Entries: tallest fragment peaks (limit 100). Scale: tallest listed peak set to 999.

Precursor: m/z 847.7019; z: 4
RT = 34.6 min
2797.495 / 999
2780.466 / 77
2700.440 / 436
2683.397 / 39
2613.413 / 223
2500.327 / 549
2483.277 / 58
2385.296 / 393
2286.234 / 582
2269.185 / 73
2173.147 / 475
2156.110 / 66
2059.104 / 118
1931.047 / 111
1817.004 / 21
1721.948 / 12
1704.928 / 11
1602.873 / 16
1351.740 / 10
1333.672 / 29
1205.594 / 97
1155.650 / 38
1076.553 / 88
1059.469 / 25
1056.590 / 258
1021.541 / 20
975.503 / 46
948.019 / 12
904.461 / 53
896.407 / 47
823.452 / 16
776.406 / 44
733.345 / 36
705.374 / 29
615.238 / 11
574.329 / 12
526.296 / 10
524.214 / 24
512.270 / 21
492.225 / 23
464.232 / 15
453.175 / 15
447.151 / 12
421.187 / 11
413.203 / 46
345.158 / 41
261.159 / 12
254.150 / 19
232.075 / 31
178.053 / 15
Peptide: AC(+57.02)LFVPSIDVLNQNTLRIKETAQAMAQLSR 99%
PTMs: carbamidomethylation on C2
Molecular formula: C146H247N43O45S2
Precursor mass error: -0.5 ppm
Share of listed intensity explained: 87%
Bonds covered: 21 of 29
Taxon: Homo sapiens
Residues whose order the peaks leave open: A1-C2, T15-L16, R17-K19, A26-R30
Fragment matches: b2+ 232.08, internal-LF 261.16, b3+ 345.16, internal-PSID 413.20, internal-C(+57.02)LF 421.19, a4+ 464.23, b4+ 492.23, internal-PSIDV 512.27, y5+ 574.33, y6+ 705.37, y7+ 776.41, y8+ 904.46, y9+ 975.50, y18-NH3++ 1021.54, y10+ 1076.55, y11+ 1205.59, y14+ 1602.87, y16+ 1817.00, y17+ 1931.05, y18+ 2059.10, y19-NH3+ 2156.11, y19+ 2173.15, y20+ 2286.23, y21+ 2385.30, y22+ 2500.33, y23+ 2613.41, b24+ 2683.40, y24+ 2700.44, y25-NH3+ 2780.47, y25+ 2797.50

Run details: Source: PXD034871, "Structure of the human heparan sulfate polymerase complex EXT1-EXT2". Sample species: Homo sapiens. Protease used: trypsin. The mass spectrometer was Q Exactive.